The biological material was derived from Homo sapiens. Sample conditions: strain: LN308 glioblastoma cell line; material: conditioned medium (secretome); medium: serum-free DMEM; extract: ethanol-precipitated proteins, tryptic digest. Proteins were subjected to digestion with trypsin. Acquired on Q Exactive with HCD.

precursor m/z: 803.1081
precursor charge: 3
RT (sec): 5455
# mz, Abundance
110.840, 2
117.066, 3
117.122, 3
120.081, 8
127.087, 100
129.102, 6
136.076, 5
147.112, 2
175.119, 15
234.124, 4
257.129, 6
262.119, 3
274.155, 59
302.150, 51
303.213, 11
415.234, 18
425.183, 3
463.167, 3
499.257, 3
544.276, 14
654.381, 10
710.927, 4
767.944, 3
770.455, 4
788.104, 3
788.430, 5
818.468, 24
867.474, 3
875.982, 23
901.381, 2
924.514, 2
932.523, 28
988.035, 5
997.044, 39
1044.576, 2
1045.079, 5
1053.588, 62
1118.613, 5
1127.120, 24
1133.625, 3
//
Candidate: [+57.0215]-PFLELDTNLPANRVPAGLEKR [80%]
Precursor neutral mass: 2406.302 Da
Annotation:
y1 175.12
y2 303.21
y7 770.46
y12++ 654.38
y13++ 710.93
y14++ 767.94
y15++ 818.47
y16++ 875.98
y17++ 932.52
y18++ 997.04
y19++ 1053.59
y20++ 1127.12
b2 302.15
b3 415.23
b4 544.28
y16-NH3++ 867.47
y18-H2O++ 988.04
y19-H2O++ 1044.58
y19-NH3++ 1045.08
y20-NH3++ 1118.61
a1 127.09
a2 274.16
immonium F 120.08